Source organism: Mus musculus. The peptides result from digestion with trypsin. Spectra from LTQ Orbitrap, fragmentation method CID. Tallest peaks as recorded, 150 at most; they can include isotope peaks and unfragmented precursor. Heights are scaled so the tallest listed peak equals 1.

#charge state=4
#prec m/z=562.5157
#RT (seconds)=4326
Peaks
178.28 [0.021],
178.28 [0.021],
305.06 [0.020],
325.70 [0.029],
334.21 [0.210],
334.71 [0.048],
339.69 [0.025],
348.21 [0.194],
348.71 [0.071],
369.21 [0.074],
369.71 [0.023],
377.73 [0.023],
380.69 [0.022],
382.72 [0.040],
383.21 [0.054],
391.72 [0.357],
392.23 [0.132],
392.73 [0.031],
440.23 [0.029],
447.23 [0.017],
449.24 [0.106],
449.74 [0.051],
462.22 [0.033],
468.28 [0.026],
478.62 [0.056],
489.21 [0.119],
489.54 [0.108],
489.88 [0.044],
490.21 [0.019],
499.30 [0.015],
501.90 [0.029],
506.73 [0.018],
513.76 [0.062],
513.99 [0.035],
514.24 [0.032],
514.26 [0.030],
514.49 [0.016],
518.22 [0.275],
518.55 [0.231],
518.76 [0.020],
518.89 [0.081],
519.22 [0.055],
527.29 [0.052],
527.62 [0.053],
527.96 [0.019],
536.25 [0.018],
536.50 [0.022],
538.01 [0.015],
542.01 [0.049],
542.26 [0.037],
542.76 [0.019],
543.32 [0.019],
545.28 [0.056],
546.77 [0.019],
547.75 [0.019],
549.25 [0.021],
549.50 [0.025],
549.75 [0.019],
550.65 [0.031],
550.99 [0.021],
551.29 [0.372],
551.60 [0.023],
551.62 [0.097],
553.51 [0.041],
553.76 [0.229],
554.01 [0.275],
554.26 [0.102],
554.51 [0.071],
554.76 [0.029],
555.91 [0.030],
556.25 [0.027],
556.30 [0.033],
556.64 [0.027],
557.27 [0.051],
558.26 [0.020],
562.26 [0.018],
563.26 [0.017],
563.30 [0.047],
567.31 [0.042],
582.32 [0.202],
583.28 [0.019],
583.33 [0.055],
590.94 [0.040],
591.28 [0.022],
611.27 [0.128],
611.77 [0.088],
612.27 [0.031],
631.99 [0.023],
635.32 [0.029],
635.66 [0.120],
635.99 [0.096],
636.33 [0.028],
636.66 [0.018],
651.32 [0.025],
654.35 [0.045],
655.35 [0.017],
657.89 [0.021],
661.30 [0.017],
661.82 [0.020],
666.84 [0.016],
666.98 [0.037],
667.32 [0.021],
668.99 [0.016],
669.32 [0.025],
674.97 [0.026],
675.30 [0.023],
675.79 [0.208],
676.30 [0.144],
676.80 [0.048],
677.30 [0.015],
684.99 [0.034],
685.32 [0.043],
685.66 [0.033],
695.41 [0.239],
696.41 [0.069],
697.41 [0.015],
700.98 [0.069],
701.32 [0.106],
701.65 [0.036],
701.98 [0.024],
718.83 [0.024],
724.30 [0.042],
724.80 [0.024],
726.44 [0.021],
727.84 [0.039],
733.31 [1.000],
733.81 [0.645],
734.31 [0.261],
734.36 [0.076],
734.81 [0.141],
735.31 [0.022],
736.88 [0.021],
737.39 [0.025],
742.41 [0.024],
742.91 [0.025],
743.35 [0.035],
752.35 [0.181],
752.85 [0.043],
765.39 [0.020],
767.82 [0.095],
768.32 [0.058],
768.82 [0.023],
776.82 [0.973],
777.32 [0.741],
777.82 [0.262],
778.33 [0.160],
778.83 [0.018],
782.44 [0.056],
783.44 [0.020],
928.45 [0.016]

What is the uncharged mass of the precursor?
Taking the proton mass 1.00728 off the m/z and then multiplying by 4 gives 2246.034 Da.

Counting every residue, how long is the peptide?
18 residues in total.

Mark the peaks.
m/z 553.76: y(8)++
m/z 611.27: y(9)++
m/z 675.79: y(10)++
m/z 733.31: y(11)++
m/z 489.21: y(11)+++
m/z 776.82: y(12)++
m/z 518.22: y(12)+++
m/z 555.91: y(13)+++
m/z 468.28: b(4)
m/z 582.32: b(5)
m/z 695.41: b(6)
m/z 348.21: b(6)++
m/z 782.44: b(7)
m/z 391.72: b(7)++
m/z 449.24: b(8)++
m/z 513.76: b(9)++
m/z 700.98: b(17)+++
m/z 724.30: y(11)-H2O++
m/z 767.82: y(12)-H2O++
m/z 339.69: b(6)-NH3++
m/z 382.72: b(7)-H2O++
m/z 383.21: b(7)-NH3++
m/z 440.23: b(8)-H2O++
m/z 558.26: p-NH3++++
m/z 567.31: int PLENL
m/z 654.35: int PLENLS
m/z 348.71: b(6)++ isotope
m/z 392.23: b(7)++ isotope
m/z 392.73: b(7)++ 2nd isotope
m/z 449.74: b(8)++ isotope
m/z 489.54: y(11)+++ isotope
m/z 489.88: y(11)+++ 2nd isotope
m/z 490.21: y(11)+++ 3rd isotope
m/z 514.26: b(9)++ isotope
m/z 518.55: y(12)+++ isotope
m/z 518.89: y(12)+++ 2nd isotope
m/z 519.22: y(12)+++ 3rd isotope
m/z 554.26: y(8)++ isotope
m/z 554.76: y(8)++ 2nd isotope
m/z 556.25: y(13)+++ isotope
m/z 583.33: b(5) isotope
m/z 611.77: y(9)++ isotope
m/z 612.27: y(9)++ 2nd isotope
m/z 655.35: int PLENLS isotope
m/z 676.30: y(10)++ isotope
m/z 676.80: y(10)++ 2nd isotope
m/z 677.30: y(10)++ 3rd isotope
m/z 696.41: b(6) isotope
m/z 697.41: b(6) 2nd isotope
m/z 701.32: b(17)+++ isotope
m/z 701.65: b(17)+++ 2nd isotope
m/z 701.98: b(17)+++ 3rd isotope
m/z 724.80: y(11)-H2O++ isotope
m/z 733.81: y(11)++ isotope
m/z 734.31: y(11)++ 2nd isotope
m/z 734.81: y(11)++ 3rd isotope
m/z 768.32: y(12)-H2O++ isotope
m/z 768.82: y(12)-H2O++ 2nd isotope
m/z 777.32: y(12)++ isotope
m/z 777.82: y(12)++ 2nd isotope
m/z 778.33: y(12)++ 3rd isotope
m/z 783.44: b(7) isotope

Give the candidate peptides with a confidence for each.
KPLENLSDEDRFM(ox)M(ox)QFSK
Estimated confidence: firm, 99%